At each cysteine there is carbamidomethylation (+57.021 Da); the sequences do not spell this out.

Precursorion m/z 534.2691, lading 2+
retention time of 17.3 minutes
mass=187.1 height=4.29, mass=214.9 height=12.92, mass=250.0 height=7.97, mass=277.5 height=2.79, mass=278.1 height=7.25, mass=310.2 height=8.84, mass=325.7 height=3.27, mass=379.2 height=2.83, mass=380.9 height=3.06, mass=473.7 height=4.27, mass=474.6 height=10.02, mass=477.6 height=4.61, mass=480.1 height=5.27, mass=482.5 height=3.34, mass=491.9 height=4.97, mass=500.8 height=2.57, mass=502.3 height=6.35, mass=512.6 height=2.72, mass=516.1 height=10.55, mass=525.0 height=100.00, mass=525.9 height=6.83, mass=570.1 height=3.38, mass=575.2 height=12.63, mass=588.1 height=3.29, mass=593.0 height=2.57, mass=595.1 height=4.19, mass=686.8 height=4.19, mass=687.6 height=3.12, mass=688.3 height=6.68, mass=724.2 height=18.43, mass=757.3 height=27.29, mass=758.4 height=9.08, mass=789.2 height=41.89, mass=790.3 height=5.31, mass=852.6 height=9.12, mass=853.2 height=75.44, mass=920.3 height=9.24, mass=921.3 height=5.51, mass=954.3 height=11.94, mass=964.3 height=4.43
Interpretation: LTEEDVYAK (prob. 98%)
Chemical formula: C47H74N10O18 | Precursor mass error: +5.0 ppm | Bond coverage: 7 of 8 | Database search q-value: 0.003 | Protein's organism: Trichococcus patagoniensis | Neutral mass: 1066.524 Da | Residues whose order the peaks leave open: Y7-A8
Peaks accounted for:
- 380.9: y3
- 480.1: y4
- 595.1: y5
- 724.2: y6
- 853.2: y7
- 954.3: y8
- 477.6: y8^2+
- 214.9: b2
- 588.1: b5
- 921.3: b8
- 570.1: b5-H2O
- 187.1: a2
- 525.0: precursor-H2O^2+

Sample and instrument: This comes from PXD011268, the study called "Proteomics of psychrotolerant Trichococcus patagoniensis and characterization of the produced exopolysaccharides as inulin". Taxon: Trichococcus patagoniensis. Sample conditions: strain: DSM 18806T; material: cells; treatment: growth at 30 °C; extract: French press lysate, in-gel tryptic digest; fraction: gel slice d. Digestion protease: trypsin. Recorded with CID fragmentation (instrument: LTQ Orbitrap). Low-resolution MS/MS; allow 0.5 m/z on fragment masses.